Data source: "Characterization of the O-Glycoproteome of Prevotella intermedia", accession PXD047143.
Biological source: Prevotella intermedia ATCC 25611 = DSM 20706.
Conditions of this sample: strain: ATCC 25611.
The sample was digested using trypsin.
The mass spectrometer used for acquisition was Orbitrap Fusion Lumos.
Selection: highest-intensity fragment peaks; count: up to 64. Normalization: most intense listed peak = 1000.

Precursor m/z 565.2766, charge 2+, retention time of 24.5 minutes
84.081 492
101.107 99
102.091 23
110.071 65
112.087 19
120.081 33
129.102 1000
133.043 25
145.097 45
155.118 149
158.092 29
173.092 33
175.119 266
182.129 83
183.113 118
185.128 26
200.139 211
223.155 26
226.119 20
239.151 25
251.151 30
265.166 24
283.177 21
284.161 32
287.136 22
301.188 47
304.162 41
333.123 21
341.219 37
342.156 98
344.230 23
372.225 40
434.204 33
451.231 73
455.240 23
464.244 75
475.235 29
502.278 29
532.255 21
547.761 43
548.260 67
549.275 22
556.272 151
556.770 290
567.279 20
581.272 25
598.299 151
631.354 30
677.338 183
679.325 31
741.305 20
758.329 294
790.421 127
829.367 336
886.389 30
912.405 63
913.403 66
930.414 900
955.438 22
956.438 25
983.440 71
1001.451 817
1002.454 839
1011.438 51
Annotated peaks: imm. K-NH3 84.08, a1 101.11, imm. R-NH3 112.09, imm. F 120.08, imm. C(cam) 133.04, int(AT-CO) 145.10, y1-NH3 158.09, int(AT) 173.09, y1 175.12, b2-H2O 182.13, b2-NH3 183.11, b2 200.14, b3-H2O 283.18, b3-NH3 284.16, y2-NH3 287.14, b3 301.19, y2 304.16, int(TAC[Carbamidomethyl]) 333.12, a4 344.23, b4 372.23, y3-NH3 434.20, y3 451.23, b5 532.26, prec-H2O++ 556.27, prec-NH3++ 556.77, y4-NH3 581.27, y4 598.30, b6 679.33, y5-NH3 741.31, y5 758.33, y6 829.37, y7-H2O 912.41, y7-H2O isotope 913.40, y7 930.41, b8 955.44, b8 isotope 956.44, y8-H2O 983.44, y8 1001.45, y8 isotope 1002.45
Best hit: KATAC[Carbamidomethyl]FFER 0.99
Mass error: +0.0 ppm; Matched intensity: 72%; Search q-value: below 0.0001